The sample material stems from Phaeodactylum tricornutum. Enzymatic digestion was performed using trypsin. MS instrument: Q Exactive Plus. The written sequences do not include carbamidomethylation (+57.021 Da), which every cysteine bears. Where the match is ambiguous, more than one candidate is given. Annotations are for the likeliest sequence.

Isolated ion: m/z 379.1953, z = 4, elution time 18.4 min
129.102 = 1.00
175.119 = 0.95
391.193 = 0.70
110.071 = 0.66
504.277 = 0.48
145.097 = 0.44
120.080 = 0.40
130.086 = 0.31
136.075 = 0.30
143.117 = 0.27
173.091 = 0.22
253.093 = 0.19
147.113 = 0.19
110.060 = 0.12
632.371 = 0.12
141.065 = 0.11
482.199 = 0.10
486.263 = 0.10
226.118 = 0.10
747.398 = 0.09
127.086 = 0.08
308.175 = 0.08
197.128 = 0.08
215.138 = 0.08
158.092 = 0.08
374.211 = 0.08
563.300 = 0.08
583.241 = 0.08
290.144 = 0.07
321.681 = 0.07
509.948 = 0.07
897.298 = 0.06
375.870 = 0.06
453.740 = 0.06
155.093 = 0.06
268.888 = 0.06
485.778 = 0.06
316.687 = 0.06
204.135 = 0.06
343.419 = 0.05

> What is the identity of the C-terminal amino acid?
That is arginine (R).

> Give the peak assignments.
110.071 is imm. H, 145.097 is a2, 158.092 is y1-NH3, 173.091 is b2, 175.119 is y1, 197.128 is internal LT-H2O, 215.138 is internal LT, 253.093 is internal DH, 290.144 is y2, 308.175 is y5-NH3^2+, 316.687 is y5^2+, 375.870 is y9^3+, 391.193 is y3, 482.199 is internal TDHQ, 486.263 is y4-H2O, 504.277 is y4, 563.300 is y9^2+, 632.371 is y5, 747.398 is y6

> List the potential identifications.
ATTDHQLDKLTDR (confidence 99%)

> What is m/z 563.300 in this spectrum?
Ion: y9^2+. m/z: 563.300. Corresponds to the last 9 residues (HQLDKLTDR), charge 2+.